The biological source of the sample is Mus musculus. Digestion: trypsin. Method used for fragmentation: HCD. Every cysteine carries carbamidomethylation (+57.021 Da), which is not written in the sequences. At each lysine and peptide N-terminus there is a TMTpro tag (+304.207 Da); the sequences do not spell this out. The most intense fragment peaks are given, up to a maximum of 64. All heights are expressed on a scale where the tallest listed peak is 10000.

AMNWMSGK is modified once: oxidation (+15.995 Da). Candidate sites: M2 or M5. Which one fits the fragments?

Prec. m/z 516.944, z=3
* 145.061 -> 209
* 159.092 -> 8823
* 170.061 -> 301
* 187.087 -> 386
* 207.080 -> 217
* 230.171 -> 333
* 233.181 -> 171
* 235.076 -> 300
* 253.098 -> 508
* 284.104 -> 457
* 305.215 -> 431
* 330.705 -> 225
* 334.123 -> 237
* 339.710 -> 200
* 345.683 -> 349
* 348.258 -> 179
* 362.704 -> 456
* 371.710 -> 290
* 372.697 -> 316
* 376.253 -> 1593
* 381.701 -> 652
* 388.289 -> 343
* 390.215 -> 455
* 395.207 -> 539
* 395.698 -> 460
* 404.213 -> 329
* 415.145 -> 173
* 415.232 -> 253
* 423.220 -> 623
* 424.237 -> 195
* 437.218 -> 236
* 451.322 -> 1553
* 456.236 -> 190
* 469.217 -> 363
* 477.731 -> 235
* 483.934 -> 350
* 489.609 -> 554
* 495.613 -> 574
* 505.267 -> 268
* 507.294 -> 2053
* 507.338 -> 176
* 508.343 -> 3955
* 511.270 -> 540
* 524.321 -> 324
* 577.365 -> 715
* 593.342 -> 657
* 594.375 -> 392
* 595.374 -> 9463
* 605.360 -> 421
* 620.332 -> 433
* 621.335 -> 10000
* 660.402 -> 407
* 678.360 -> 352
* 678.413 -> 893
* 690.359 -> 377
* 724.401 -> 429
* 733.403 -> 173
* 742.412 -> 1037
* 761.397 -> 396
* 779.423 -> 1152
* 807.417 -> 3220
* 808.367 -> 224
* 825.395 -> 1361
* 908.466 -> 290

The assignment to M5 agrees with b(2) at 507.294, b(3) at 621.335 and b(4) at 807.417, while the assignment to M2 does not. Position of the modification: M5. Written out: AMNWM[+15.9949]SGK.

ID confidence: near certain, 99%
Annotation: 621.335 [b(3)] | 595.374 [y(3)] | 159.092 [imm W] | 508.343 [y(2)] | 807.417 [b(4)] | 507.294 [b(2)] | 376.253 [b(1)] | 451.322 [y(1)] | 779.423 [a(4)] | 742.412 [y(4)] | 678.413 [y(4)-CH4SO] | 577.365 [y(3)-H2O] | 593.342 [a(3)] | 495.613 [precursor-CH4SO³⁺] | 511.270 [precursor-NH3³⁺] | 362.704 [y(4)-H2O²⁺] | 305.215 [tag ion] | 724.401 [y(4)-H2O] | 235.076 [internal-M[+15.9949]S] | 371.710 [y(4)²⁺] | 334.123 [internal-WM[+15.9949]] | 207.080 [internal-M[+15.9949]S-CO] | 145.061 [internal-SG] | 339.710 [y(4)-CH4SO²⁺] | 456.236 [y(5)-NH3²⁺] | 348.258 [a(1)]